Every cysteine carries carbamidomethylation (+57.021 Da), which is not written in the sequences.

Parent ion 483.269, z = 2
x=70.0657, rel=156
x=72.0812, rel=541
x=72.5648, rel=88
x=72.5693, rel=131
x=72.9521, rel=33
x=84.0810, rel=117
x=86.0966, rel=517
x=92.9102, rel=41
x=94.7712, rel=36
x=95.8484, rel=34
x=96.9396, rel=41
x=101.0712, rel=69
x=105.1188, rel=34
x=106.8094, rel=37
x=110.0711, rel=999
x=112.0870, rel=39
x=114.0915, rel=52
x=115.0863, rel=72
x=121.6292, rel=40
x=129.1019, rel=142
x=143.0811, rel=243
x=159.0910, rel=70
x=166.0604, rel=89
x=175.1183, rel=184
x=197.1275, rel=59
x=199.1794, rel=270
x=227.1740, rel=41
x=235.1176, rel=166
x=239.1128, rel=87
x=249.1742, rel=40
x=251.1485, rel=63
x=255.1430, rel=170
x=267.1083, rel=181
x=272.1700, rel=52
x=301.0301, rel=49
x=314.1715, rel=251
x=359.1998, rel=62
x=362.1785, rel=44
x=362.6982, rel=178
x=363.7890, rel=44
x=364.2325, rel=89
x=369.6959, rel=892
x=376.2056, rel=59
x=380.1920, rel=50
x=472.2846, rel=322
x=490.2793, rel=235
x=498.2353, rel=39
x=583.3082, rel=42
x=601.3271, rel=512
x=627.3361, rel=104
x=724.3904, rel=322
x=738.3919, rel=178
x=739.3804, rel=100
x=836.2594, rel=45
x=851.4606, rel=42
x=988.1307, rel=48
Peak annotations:
mz,ion
70.0657,imm P
72.0812,imm V
86.0966,imm L/I
110.0711,imm H
112.0870,imm R-NH3
115.0863,a_2
143.0811,b_2
175.1183,y_1
197.1275,int VP
235.1176,int PH
314.1715,y_5²⁺
362.6982,y_6²⁺
490.2793,y_4
627.3361,y_5
724.3904,y_6
Top candidate: AAVPHMLAR - 0.99
Mods: none; Monoisotopic mass: 964.5277 Da; Cleavages seen: 5 of 8; Protein match: 3-oxoacyl-[acyl-carrier-protein] reductase FabG (fabG, A0A0K2G7G5); Location: 125-133; Species: Nitrospira moscoviensis; Precursor neutral mass: 964.523 Da; Order taken from the database: M6-A8

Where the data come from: Derived from Nitrospira moscoviensis. Recorded for this sample: run type: fraction series; strain: M-1; genome: NZ_CP011801.1; material: cells; medium: NOB mineral salts medium with nitrite; setting: membrane bioreactor, steady state; extract: soluble protein fraction, high pH reversed-phase fractionated; fraction: high pH fraction 5. Proteins were cut into peptides with trypsin. Spectrometer: Q Exactive.